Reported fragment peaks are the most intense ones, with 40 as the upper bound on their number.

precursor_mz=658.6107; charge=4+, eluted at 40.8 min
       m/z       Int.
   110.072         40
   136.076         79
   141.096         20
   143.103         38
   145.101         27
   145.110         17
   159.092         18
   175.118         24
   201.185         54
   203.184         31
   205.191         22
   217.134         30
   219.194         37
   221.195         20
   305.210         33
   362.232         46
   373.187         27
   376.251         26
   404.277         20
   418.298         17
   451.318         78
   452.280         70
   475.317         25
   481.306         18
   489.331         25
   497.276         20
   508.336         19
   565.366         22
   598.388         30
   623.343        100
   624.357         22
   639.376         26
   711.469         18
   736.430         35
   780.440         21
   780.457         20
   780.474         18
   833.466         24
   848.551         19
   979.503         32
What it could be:
1. (itraq8)-FLSQPFQVAEVFTGHMGK(itraq8) - 0.90
Molecular formula: C108[13C]14H187N29[15N]2O31S; Matched intensity: 28%; Observed mass: 2630.414 Da
Labelled peaks: 451.318 [y1 +K(itraq8)], 508.336 [y2 +G], 639.376 [y3 +M], 833.466 [y5 +GH], 452.280 [b1 +(itraq8)-F], 565.366 [b2 +L], 780.457 [b4 +SQ], 373.187 [QPF internal], 110.072 [imm H], 305.210 [cleaved tag]

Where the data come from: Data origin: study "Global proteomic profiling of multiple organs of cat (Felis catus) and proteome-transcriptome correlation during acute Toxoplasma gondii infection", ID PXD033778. The analysed material came from Felis catus. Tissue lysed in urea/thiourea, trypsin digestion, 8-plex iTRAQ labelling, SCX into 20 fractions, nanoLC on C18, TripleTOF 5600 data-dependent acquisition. Conditions of this sample: time: 7 days post-infection. The proteins underwent trypsin digestion. Note that the instrument was TripleTOF 5600.